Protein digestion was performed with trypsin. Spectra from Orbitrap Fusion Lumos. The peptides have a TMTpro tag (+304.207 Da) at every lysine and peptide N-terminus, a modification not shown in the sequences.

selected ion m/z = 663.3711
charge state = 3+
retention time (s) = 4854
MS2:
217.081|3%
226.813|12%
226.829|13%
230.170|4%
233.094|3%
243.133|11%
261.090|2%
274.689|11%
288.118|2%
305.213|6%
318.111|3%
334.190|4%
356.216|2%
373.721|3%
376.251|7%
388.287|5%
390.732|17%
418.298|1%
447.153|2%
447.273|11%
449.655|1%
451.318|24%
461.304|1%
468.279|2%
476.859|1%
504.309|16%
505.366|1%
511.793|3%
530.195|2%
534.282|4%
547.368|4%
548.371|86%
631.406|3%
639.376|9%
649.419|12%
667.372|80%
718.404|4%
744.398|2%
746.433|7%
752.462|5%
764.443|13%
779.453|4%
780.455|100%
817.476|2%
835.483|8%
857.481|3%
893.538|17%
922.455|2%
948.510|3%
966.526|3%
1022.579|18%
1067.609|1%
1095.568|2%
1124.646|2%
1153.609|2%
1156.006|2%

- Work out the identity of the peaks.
  217.081  DT internal
233.094  EM-CO internal
243.133  IE internal
261.090  EM internal
274.689  y2++
288.118  ADT internal
305.213  cleaved tag
318.111  MAD internal
356.216  IIE internal
373.721  y4-H2O++
376.251  b1
447.153  EMAD internal
451.318  y1
504.309  b3
548.371  y2
631.406  y3-H2O
639.376  a4
649.419  y3
667.372  b4
746.433  y4-H2O
752.462  a5
764.443  y4
780.455  b5
817.476  y5-H2O
835.483  y5
893.538  b6
948.510  y6-H2O
966.526  y6
1022.579  b7
1095.568  y7

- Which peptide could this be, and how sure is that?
  AAGYIIEMADTPK
Confidence: confident

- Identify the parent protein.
  FecR protein domain-containing protein (Bd3031, Q6MIW4), residues 745 to 757.